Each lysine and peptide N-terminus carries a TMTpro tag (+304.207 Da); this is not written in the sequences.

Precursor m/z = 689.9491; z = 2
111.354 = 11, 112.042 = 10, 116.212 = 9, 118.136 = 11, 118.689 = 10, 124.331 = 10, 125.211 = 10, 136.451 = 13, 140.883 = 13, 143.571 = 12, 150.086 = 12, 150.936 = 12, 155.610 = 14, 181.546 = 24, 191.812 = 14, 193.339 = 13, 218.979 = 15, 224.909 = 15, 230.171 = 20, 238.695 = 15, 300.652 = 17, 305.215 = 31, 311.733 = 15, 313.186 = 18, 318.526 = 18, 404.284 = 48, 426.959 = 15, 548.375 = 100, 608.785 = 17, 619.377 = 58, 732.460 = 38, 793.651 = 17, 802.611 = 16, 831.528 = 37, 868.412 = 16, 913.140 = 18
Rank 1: VTNIVPK - likely, 80%
Peak labels: 548.375 y2, 404.284 b1, 619.377 b3, 732.460 b4, 831.528 b5, 305.215 intact tag

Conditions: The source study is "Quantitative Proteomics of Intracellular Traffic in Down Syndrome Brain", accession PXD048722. Origin (species): Mus musculus. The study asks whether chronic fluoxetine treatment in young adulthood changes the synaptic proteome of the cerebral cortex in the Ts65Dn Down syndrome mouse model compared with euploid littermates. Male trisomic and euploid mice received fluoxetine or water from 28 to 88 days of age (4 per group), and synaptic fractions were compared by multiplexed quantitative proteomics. Sample conditions: strain: Ts65Dn x B6C3F1 offspring; material: cerebral cortex synaptic fraction; extract: Triton-insoluble synaptic fraction. The peptides come from proteins digested with trypsin. MS instrument: Orbitrap Fusion.